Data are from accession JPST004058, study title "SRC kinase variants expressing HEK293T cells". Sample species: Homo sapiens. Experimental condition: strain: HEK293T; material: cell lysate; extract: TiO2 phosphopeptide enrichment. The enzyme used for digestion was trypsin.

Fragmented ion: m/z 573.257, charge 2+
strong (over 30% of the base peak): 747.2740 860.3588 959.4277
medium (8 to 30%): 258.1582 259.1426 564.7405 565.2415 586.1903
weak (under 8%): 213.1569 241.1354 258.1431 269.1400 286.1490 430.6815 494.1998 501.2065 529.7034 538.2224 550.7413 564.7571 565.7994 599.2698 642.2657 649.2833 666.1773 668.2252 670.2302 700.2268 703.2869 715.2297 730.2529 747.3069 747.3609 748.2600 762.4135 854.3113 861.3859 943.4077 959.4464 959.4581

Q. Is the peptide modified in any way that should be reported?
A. Yes. Modification entry: phosphorylation on Y4.

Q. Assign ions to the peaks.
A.
- 747.27: y5
- 860.36: y6
- 430.68: y6^2+
- 959.43: y7
- 642.27: b4
- 258.14: y2-NH3
- 730.25: y5-NH3
- 854.31: b6-NH3
- 258.16: a2
- 564.74: prec-NH3^2+
- 586.19: internal-IY[Phospho]ND

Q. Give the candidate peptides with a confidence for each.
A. WVIY[Phospho]NDQK
Estimated confidence: very strong

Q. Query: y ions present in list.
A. y5, y6 and y7.

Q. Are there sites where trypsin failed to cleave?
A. No, none.